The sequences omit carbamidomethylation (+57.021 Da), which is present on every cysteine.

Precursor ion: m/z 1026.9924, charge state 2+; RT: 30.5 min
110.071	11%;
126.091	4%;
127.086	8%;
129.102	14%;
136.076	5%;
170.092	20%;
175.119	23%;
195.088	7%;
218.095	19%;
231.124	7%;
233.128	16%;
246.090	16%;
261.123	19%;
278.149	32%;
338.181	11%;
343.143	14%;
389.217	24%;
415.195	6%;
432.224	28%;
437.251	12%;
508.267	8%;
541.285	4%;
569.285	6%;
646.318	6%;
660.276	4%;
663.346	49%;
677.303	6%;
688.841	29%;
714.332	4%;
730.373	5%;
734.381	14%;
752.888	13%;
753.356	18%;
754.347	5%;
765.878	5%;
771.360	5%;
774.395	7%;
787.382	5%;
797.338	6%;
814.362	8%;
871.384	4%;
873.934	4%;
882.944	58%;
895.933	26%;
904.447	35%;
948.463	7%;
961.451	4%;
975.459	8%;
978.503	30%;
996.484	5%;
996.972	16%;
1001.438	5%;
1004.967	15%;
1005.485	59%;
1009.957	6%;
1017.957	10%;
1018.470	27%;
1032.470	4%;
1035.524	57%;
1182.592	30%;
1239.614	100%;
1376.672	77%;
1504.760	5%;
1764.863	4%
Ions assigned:
175.119,y1 +R
338.181,y2 +Y
437.251,y3 +V
663.346,y5 +PE
734.381,y6 +A
978.503,y8 +PF
1035.524,y9 +G
1182.592,y10 +F
1239.614,y11 +G
1376.672,y12 +H
688.841,y12++
774.395,y13++ +K[+43.0058]
904.447,y15++ +PY
246.090,b2 +NM
343.143,b3 +P
677.303,b5 +YK[+43.0058]
814.362,b6 +H
871.384,b7 +G
646.318,y5-NH3
765.878,y13-NH3++
895.933,y15-NH3++
961.451,y16-NH3++
660.276,b5-NH3
797.338,b6-NH3
218.095,a2
195.088,internal HG
233.128,internal PY-CO
261.123,internal PY
432.224,internal PYK[+43.0058]
569.285,internal PYK[+43.0058]H
110.071,immonium H
136.076,immonium Y
Leading candidate: NMPYK[+43.0058]HGFGPFAPEVYR
How sure: 0.80
Measured neutral mass: 2051.970 Da

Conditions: organism=Streptomyces coelicolor. Sample conditions: strain: M145; material: mycelium cells; medium: TSB with 50 mM glucose; time: log phase, 2 days. Protease: trypsin. Fragment spectra were generated by HCD and measured on Q Exactive HF-X.